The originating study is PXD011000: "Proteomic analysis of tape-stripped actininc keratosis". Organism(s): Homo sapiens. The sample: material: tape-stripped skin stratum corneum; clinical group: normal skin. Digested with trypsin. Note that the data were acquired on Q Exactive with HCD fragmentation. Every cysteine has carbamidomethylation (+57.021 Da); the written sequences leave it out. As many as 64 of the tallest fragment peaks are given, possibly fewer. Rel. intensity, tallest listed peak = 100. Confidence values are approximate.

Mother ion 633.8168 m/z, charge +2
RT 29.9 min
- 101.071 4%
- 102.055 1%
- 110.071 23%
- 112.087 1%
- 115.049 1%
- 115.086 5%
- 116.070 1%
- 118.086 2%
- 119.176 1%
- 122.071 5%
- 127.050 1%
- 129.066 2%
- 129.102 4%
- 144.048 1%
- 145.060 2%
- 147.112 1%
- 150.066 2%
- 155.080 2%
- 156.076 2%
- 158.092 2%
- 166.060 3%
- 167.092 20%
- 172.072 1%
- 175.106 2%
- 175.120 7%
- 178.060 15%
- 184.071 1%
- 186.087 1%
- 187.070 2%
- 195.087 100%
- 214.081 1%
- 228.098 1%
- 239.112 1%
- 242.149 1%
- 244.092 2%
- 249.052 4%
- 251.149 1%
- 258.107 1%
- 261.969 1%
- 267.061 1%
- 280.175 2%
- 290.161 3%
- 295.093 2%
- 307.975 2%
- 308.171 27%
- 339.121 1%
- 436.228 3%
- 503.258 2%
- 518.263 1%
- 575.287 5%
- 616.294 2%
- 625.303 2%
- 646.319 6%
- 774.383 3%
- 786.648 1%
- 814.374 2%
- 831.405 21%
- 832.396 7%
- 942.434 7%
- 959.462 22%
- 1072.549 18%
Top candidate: GHIQGQAGSQQR
Confidence: near certain
Mods: none | Molecular formula: C50H83N21O18 | Calculated mass: 1265.6225 Da | Intensity explained: 78% | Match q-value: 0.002 | Termini: one end was not made by the enzyme | Order not fixed by the main ion series: G1-H2, S9-Q11
Fragment matches:
- 101.071 4% "Imm-Q"
- 102.055 1% "n/a"
- 110.071 23% "Imm-H"
- 112.087 1% "Imm-R-NH3"
- 115.049 1% "n/a"
- 115.086 5% "n/a"
- 116.070 1% "n/a"
- 118.086 2% "n/a"
- 119.176 1% "n/a"
- 122.071 5% "n/a"
- 127.050 1% "int(GS-H2O)"
- 129.066 2% "int(AG)"
- 129.102 4% "n/a"
- 144.048 1% "n/a"
- 145.060 2% "int(GS)"
- 147.112 1% "n/a"
- 150.066 2% "n/a"
- 155.080 2% "n/a"
- 156.076 2% "n/a"
- 158.092 2% "y1-NH3"
- 166.060 3% "n/a"
- 167.092 20% "a2"
- 172.072 1% "n/a"
- 175.106 2% "n/a"
- 175.120 7% "y1"
- 178.060 15% "n/a"
- 184.071 1% "n/a"
- 186.087 1% "int(QG)"
- 187.070 2% "n/a"
- 195.087 100% "b2"
- 214.081 1% "n/a"
- 228.098 1% "n/a"
- 239.112 1% "n/a"
- 242.149 1% "int(IQ)"
- 244.092 2% "n/a"
- 249.052 4% "n/a"
- 251.149 1% "int(HI)"
- 258.107 1% "n/a"
- 261.969 1% "n/a"
- 267.061 1% "n/a"
- 280.175 2% "a3"
- 290.161 3% "b3-H2O"
- 295.093 2% "n/a"
- 307.975 2% "n/a"
- 308.171 27% "b3"
- 339.121 1% "n/a"
- 436.228 3% "b4"
- 503.258 2% "n/a"
- 518.263 1% "y4"
- 575.287 5% "y5"
- 616.294 2% "n/a"
- 625.303 2% "precursor-NH3(2+)"
- 646.319 6% "y6"
- 774.383 3% "y7"
- 786.648 1% "n/a"
- 814.374 2% "y8-NH3"
- 831.405 21% "y8"
- 832.396 7% "n/a"
- 942.434 7% "y9-NH3"
- 959.462 22% "y9"
- 1072.549 18% "y10"